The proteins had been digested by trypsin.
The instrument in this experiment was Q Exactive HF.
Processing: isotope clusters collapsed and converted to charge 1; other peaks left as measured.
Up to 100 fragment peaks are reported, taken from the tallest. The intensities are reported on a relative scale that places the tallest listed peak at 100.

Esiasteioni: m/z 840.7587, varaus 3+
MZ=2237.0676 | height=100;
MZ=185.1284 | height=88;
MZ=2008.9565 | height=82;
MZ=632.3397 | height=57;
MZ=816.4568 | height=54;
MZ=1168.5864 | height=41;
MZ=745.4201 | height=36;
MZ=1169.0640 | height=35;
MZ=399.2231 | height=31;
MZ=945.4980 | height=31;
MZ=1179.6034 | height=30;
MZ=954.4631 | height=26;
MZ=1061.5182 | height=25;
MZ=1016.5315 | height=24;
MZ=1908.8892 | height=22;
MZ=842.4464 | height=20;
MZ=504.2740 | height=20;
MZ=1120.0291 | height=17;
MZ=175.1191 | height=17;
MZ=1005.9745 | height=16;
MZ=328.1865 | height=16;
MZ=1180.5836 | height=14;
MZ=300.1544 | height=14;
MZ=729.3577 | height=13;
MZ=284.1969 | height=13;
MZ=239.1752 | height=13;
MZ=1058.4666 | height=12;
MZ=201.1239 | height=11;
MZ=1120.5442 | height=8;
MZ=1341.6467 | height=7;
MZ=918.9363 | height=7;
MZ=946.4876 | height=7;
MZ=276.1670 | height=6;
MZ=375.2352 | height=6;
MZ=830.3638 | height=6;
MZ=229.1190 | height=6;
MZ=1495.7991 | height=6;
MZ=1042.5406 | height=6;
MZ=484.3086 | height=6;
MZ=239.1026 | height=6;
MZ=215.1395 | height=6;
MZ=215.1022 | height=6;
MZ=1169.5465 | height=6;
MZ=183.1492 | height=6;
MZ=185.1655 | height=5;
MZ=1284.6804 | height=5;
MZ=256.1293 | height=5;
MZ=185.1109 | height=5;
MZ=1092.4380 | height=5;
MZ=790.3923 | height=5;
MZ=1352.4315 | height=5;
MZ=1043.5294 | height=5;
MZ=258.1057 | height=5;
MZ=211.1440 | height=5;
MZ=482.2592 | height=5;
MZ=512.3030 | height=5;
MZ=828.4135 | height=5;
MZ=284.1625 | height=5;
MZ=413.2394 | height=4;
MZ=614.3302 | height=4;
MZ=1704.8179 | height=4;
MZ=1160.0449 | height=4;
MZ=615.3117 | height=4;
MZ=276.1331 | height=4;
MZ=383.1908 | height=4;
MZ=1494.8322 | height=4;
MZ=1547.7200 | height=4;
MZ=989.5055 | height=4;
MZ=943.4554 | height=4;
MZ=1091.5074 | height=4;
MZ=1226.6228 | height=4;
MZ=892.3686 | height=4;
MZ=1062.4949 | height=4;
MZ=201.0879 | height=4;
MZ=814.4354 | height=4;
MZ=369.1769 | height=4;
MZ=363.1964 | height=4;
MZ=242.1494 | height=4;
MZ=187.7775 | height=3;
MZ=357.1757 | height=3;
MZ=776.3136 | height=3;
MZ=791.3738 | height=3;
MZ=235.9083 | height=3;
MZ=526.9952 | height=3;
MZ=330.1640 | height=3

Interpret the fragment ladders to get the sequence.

For precursor m/z 840.7587 and charge 3+: neutral mass 2519.254 Da.

y series read C-terminus first; origin at water plus a proton (19.018):
y1 175.1191: +156.1013 = R
y2 276.1670: +101.0479 = T
y3 375.2352: +99.0682 = V
y4 504.2740: +129.0388 = E
y5 632.3397: +128.0657 = Q
y6 745.4201: +113.0804 = L/I
y7 816.4568: +71.0367 = A
y8 945.4980: +129.0412 = E
y9 1016.5315: +71.0335 = A
y10 1179.6034: +163.0719 = Y
y? 2008.9565: +829.3531 = an open gap
y? 2237.0676: +228.1111 = a mass that would fit D + L/I, or E + V, or M + P
Final y -> MH+: 283.19 = an open gap

b series from the N-terminal end, starting value H+ (1.007):
b2 185.1284: +184.1211 = a mass that would fit A + L/I
b3 284.1969: +99.0685 = V
b4 399.2231: +115.0262 = D
b5 512.3030: +113.0799 = L/I
b? 1226.6228: +714.3198 = an open gap
b? 1341.6467: +115.0239 = D

That gives {184.1211}VDL{714.3198}DYAEALQEVTR; these steps do not settle the rest. L stands for leucine or isoleucine, which have the same mass.

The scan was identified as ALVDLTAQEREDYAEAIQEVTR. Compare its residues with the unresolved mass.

- AL: calculated 184.121, observed 184.1211
- TAQERE: calculated 714.330, observed 714.3198
Its calculated mass is 2519.250 Da, and the precursor gives 2519.254.

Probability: 0.99
Ion assignments: 2237.0676 -> y(19), 185.1284 -> b(2), 2008.9565 -> y(17), 632.3397 -> y(5), 816.4568 -> y(7), 1168.5864 -> y(20)²⁺, 745.4201 -> y(6), 399.2231 -> b(4), 945.4980 -> y(8), 1179.6034 -> y(10), 954.4631 -> y(16)²⁺, 1061.5182 -> y(18)²⁺, 1016.5315 -> y(9), 504.2740 -> y(4), 175.1191 -> y(1), 328.1865 -> internal LVD, 284.1969 -> b(3), 201.1239 -> internal VT, 1341.6467 -> b(12), 918.9363 -> y(15)²⁺, 276.1670 -> y(2), 375.2352 -> y(3), 229.1190 -> internal DL, 215.1395 -> internal LT, 215.1022 -> internal VD, 790.3923 -> y(13)²⁺, 512.3030 -> b(5), 614.3302 -> y(5)-H2O, 1704.8179 -> b(15), 1160.0449 -> y(20)-NH3²⁺, 615.3117 -> y(5)-NH3, 1226.6228 -> b(11), 201.0879 -> internal AE, 242.1494 -> internal IQ, 357.1757 -> internal QEV, 330.1640 -> internal DLT